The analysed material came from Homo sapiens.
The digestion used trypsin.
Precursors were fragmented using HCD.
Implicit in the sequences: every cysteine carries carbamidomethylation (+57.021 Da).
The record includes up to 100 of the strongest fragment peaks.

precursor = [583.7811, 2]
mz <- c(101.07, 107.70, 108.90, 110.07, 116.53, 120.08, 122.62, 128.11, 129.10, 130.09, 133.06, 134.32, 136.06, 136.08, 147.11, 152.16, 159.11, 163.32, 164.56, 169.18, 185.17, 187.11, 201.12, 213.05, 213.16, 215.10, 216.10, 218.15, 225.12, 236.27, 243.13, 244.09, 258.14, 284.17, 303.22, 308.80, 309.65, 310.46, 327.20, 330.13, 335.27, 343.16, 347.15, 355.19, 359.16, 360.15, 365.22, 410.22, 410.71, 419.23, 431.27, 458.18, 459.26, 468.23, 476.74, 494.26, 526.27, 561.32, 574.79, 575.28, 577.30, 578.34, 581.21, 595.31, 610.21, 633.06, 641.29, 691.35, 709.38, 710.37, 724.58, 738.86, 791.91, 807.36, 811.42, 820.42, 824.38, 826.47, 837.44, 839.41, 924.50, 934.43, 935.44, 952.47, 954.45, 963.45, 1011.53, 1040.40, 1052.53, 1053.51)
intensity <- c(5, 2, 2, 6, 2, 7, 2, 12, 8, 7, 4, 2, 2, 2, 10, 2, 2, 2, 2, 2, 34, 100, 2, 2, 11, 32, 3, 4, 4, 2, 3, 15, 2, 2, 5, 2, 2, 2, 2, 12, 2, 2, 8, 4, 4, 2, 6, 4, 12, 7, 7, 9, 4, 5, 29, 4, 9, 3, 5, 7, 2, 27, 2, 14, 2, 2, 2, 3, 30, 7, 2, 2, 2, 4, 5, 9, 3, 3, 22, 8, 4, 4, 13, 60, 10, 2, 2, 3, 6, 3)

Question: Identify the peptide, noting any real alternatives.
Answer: DVDQMFQRK
Conf.: fairly high

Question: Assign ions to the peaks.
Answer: 101.07 [Imm-Q], 120.08 [Imm-F], 129.10 [y1-H2O], 130.09 [y1-NH3], 147.11 [y1], 187.11 [a2], 215.10 [b2], 216.10 [internal DQ-CO], 244.09 [internal DQ], 303.22 [y2], 330.13 [b3], 355.19 [y5++], 410.71 [y6-NH3++], 419.23 [y6++], 431.27 [y3], 458.18 [b4], 468.23 [y7-NH3++], 476.74 [y7++], 526.27 [y8++], 561.32 [y4-NH3], 574.79 [prec-H2O++], 575.28 [prec-NH3++], 578.34 [y4], 709.38 [y5], 820.42 [y6-NH3], 837.44 [y6], 935.44 [y7-NH3], 952.47 [y7]

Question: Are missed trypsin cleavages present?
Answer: The enzyme failed to cut after R8, giving a count of 1.

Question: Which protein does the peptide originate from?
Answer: Guanylate-binding protein 2 (GBP2, P32456), residues 373 to 381.

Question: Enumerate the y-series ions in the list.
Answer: y1, y2, y3, y4, y5, y6, y7 and y8.

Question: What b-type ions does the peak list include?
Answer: b2, b3 and b4.